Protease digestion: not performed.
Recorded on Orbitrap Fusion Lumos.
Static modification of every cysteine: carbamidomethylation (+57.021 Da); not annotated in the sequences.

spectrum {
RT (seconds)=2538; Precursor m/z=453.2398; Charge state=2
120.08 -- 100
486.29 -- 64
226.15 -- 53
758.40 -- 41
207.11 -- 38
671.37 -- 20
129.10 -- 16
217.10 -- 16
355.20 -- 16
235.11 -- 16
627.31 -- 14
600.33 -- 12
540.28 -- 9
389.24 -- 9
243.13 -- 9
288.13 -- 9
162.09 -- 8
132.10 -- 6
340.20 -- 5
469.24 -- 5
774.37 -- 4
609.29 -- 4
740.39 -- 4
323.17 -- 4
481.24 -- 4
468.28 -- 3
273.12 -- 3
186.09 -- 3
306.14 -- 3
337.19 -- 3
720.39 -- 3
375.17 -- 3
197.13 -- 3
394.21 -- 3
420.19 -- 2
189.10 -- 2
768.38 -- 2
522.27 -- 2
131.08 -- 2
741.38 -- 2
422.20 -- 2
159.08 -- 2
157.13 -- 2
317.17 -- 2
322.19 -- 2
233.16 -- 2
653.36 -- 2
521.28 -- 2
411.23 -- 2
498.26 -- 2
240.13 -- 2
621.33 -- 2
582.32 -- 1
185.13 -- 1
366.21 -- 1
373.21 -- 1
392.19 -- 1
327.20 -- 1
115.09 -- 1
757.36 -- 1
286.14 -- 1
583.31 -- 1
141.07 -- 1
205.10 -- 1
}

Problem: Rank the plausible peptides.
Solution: FSANPKEL [99%]

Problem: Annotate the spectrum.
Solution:
y1: 132.10
y3: 389.24
y4: 486.29
y5: 600.33
y6: 671.37
y7: 758.40
b2: 235.11
b3: 306.14
b4: 420.19
b6²⁺: 323.17
b7: 774.37
y2-H2O: 243.13
y4-H2O: 468.28
y5-H2O: 582.32
y5-NH3: 583.31
y6-H2O: 653.36
y7-H2O: 740.39
y7-NH3: 741.38
b2-H2O: 217.10
b3-H2O: 288.13
b7-NH3: 757.36
a2: 207.11
a4: 392.19
int SA-CO: 131.08
int SA-H2O: 141.07
int SA: 159.08
int AN: 186.09
int PK: 226.15
int SAN: 273.12
int PKE-H2O: 337.19
int NPK: 340.20
int PKE: 355.20
int ANPK: 411.23
int NPKE: 469.24
immonium F: 120.08